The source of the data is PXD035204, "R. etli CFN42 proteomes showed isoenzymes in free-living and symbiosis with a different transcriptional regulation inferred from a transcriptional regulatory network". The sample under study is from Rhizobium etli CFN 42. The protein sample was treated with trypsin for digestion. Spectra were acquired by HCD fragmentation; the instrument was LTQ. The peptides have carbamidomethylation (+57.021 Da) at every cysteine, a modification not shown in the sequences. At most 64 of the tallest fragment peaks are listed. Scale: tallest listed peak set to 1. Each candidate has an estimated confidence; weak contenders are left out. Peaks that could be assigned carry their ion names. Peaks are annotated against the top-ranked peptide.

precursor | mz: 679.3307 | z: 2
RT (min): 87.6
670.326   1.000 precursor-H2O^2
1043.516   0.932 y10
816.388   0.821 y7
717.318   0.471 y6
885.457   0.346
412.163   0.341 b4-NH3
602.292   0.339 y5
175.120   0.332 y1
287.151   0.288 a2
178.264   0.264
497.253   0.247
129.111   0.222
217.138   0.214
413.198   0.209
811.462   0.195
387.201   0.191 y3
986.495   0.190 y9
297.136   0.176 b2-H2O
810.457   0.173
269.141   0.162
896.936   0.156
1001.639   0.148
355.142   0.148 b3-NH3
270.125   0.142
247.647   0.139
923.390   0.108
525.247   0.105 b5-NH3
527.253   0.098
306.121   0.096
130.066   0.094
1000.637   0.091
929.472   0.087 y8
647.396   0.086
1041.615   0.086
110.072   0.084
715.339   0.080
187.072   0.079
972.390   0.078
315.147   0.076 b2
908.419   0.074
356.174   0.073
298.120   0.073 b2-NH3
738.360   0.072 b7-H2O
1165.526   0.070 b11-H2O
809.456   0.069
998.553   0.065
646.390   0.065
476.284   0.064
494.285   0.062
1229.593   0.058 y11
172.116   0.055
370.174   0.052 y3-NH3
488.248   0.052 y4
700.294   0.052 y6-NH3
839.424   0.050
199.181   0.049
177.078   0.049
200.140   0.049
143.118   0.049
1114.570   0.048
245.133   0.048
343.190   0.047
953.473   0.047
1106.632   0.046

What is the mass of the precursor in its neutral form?
1356.647 Da, i.e. (m/z − 1.00728) × 2.

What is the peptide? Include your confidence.
QWGGIVDNTPDR
Probability: 0.99
Other possibilities: none close

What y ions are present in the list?
y1, y3, y4, y5, y6, y7, y8, y9, y10 and y11.